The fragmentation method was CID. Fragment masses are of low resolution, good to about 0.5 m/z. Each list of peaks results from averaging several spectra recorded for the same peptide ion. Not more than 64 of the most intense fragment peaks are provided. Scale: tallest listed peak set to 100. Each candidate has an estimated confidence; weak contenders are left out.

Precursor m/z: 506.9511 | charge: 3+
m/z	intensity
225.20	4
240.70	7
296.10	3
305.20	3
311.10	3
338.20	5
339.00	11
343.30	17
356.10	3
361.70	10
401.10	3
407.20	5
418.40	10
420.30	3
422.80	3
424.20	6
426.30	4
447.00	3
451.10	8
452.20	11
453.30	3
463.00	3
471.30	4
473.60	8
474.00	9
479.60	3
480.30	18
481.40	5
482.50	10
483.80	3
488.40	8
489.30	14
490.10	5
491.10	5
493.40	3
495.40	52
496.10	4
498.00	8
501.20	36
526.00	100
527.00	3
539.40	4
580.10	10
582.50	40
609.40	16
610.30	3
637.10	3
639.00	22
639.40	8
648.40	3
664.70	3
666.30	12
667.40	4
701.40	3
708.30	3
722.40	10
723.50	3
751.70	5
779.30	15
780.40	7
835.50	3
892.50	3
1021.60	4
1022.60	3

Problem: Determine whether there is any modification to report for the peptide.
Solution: No modifications to list.

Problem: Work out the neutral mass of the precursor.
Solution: In daltons, 1517.831, from (m/z − 1.00728) × 3.

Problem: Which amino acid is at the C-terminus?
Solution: R (arginine).

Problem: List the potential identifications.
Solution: QNLLSQILEHPAR - near certain

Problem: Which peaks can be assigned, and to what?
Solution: [(225.20, "b2-H2O"), (338.20, "b3-H2O"), (343.30, "y3"), (356.10, "b3"), (361.70, "y6(2+)"), (418.40, "y7(2+)"), (452.20, "b4-NH3"), (453.30, "b4-NH3 M+1"), (480.30, "y4"), (481.40, "y4 M+1"), (482.50, "y8(2+)"), (501.20, "p-H2O(3+)"), (526.00, "y9(2+)"), (580.10, "b10-H2O(2+)"), (582.50, "y10(2+)"), (609.40, "y5"), (610.30, "y5 M+1"), (639.00, "y11(2+)"), (722.40, "y6"), (723.50, "y6 M+1"), (835.50, "y7")]

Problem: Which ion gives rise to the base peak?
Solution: The peak at m/z 526.00 is assigned to y9(2+), which represents the last 9 residues (SQILEHPAR), charge 2+.

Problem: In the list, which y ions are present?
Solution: y3, y4, y5, y6, y7, y8, y9, y10 and y11.

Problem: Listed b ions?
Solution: b3.

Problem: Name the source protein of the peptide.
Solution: Uncharacterized protein C23C4.09c (SPAC23C4.09c, O13929), residues 46 to 58.